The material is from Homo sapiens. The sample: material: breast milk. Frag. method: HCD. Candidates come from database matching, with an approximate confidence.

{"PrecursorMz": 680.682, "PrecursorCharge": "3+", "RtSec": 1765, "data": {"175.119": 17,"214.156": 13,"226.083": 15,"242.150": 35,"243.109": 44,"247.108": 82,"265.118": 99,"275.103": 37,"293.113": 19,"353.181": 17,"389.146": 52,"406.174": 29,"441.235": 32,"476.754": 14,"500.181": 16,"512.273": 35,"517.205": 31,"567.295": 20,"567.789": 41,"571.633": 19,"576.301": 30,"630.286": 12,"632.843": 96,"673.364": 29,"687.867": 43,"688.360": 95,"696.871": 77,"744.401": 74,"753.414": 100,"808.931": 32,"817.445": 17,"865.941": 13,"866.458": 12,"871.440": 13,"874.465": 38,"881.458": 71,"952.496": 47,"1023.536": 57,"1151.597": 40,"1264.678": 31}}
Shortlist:
1) EYNQLQLQAAHAQEQIR 99%
Modifications: none | Formula: C87H138N28O29 | Theoretical neutral mass: 2039.0185 Da | Bond coverage: 12 of 16 | Source protein: Alpha-S1-casein (CSN1S1, P47710) | Location: 108-124 | Measured neutral mass: 2039.024 Da | Residues the ladder does not order: E1-Y2, Q13-I16
Marked peaks:
175.119,y1+
673.364,y5+
744.401,y6+
881.458,y7+
441.235,y7++
952.496,y8+
476.754,y8++
1023.536,y9+
512.273,y9++
1151.597,y10+
576.301,y10++
1264.678,y11+
632.843,y11++
696.871,y12++
753.414,y13++
817.445,y14++
874.465,y15++
293.113,b2+
567.295,y10-H2O++
567.789,y10-NH3++
687.867,y12-H2O++
688.360,y12-NH3++
808.931,y14-NH3++
275.103,b2-H2O+
389.146,b3-H2O+
517.205,b4-H2O+
630.286,b5-H2O+
871.440,b7-H2O+
265.118,a2+
214.156,QL-CO internal
242.150,QL internal
243.109,NQ internal
406.174,YNQ internal